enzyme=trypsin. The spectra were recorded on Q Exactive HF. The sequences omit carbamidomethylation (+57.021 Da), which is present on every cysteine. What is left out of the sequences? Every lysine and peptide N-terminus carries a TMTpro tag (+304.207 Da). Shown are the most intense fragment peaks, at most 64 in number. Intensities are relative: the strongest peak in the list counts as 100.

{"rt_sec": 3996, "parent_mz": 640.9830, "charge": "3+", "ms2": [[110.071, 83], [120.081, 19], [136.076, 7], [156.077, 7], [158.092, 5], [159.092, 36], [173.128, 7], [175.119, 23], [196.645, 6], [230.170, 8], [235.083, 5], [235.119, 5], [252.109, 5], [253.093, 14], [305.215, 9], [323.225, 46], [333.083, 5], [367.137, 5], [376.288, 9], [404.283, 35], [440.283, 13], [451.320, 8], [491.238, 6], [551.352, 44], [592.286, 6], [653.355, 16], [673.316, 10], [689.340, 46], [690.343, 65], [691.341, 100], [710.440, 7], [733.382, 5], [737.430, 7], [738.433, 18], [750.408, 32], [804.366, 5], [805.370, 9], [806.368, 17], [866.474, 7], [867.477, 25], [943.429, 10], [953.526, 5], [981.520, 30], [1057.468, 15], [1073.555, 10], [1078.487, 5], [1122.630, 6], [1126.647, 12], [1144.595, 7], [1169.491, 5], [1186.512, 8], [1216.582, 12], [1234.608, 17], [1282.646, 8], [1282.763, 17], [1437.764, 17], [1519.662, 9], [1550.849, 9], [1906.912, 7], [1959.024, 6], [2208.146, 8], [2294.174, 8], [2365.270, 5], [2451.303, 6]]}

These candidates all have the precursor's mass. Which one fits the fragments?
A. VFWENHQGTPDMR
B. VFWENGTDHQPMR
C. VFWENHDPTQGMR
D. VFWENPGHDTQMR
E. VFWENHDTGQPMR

C

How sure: confident, 99%
Identified fragments: immonium H (110.071), immonium F (120.081), y1-NH3 (158.092), immonium W (159.092), y1 (175.119), tag ion (305.215), internal-NHD (367.137), a1 (376.288), b1 (404.283), y4 (491.238), b2 (551.352), y5 (592.286), y6 (689.340), b3 (737.430), y7 (804.366), b4 (866.474)